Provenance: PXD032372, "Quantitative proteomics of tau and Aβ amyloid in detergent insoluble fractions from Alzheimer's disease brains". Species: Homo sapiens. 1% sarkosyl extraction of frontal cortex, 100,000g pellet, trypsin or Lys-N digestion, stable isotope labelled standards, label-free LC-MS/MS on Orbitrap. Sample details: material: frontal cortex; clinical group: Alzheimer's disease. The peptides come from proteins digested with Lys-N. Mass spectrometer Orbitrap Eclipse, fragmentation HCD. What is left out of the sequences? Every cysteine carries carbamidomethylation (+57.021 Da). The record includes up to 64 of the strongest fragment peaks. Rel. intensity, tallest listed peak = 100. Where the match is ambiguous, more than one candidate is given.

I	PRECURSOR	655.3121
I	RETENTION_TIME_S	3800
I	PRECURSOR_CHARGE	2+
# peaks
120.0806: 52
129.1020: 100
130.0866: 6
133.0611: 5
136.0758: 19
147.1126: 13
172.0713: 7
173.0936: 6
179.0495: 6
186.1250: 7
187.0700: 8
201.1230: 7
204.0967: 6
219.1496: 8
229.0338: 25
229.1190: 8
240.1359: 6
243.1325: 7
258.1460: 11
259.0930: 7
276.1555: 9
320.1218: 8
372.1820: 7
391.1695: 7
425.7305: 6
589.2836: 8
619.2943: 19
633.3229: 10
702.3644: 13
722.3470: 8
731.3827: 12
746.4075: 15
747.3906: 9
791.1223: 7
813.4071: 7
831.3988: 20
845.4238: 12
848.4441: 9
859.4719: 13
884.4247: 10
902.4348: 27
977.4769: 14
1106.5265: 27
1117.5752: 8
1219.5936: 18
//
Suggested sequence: KSNCVLEAFGNA (90%)
Error: -2.7 ppm
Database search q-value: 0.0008
Measured neutral mass: 1308.610 Da
Order taken from the database: K1-L6, F9-G10, N11-A12
Ions assigned:
- 120.0806: F immonium
- 187.0700: y2-NH3
- 204.0967: y2
- 702.3644: b6
- 831.3988: b7
- 884.4247: b8-H2O
- 902.4348: b8
- 1106.5265: b10